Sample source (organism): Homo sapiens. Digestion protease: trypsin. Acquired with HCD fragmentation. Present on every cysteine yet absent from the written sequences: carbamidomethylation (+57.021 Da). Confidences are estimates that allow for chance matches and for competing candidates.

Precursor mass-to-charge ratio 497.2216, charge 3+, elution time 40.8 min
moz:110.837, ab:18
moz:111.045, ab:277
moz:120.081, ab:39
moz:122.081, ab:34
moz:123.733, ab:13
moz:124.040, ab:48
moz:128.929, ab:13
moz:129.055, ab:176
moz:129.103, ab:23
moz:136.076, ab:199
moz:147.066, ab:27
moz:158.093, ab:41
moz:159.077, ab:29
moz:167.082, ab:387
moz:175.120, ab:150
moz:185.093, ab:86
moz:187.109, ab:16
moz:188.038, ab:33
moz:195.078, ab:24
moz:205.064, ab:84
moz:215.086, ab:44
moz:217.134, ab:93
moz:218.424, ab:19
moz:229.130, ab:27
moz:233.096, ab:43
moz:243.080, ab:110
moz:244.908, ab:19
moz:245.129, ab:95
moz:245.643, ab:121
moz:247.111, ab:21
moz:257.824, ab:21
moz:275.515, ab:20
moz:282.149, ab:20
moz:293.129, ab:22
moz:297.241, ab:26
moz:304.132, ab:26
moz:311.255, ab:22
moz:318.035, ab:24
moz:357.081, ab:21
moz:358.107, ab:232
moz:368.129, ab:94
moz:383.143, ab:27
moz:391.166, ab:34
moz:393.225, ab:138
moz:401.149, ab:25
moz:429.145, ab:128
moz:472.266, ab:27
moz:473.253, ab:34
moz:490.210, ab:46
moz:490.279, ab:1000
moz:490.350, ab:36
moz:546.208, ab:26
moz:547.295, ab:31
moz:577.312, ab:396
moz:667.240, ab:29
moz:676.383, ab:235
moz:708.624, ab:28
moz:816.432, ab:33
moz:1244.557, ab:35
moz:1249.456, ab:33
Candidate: EMDAYGM[Oxidation]VSPFAR, 99%
Formula: C64H96N16O21S2; Precursor mass error: +3.5 ppm; Explained intensity: 75%; Bond coverage: 6 of 12; Protein: GTP-binding protein Rhes (RASD2, Q96D21); Order not fixed by the main ion series: E1-G6, F11-A12
Peak assignments:
m/z 120.081: F immonium
m/z 136.076: Y immonium
m/z 158.093: y_1-NH3+
m/z 167.082: int(SP-H2O)
m/z 175.120: y_1+
m/z 185.093: int(SP)
m/z 187.109: int(VS)
m/z 205.064: int(GM[Oxidation])
m/z 217.134: int(PF-CO)
m/z 229.130: y_2-NH3+
m/z 233.096: a_2+
m/z 243.080: b_2-H2O+
m/z 245.129: int(PF)
m/z 245.643: y_4++
m/z 247.111: int(M[Oxidation]V)
m/z 304.132: int(GM[Oxidation]V)
m/z 358.107: b_3-H2O+
m/z 368.129: int(YGM[Oxidation])
m/z 391.166: int(GM[Oxidation]VS)
m/z 393.225: y_3+
m/z 429.145: b_4-H2O+
m/z 472.266: y_4-H2O+
m/z 473.253: y_4-NH3+
m/z 490.279: y_4+
m/z 577.312: y_5+
m/z 667.240: b_6+
m/z 676.383: y_6+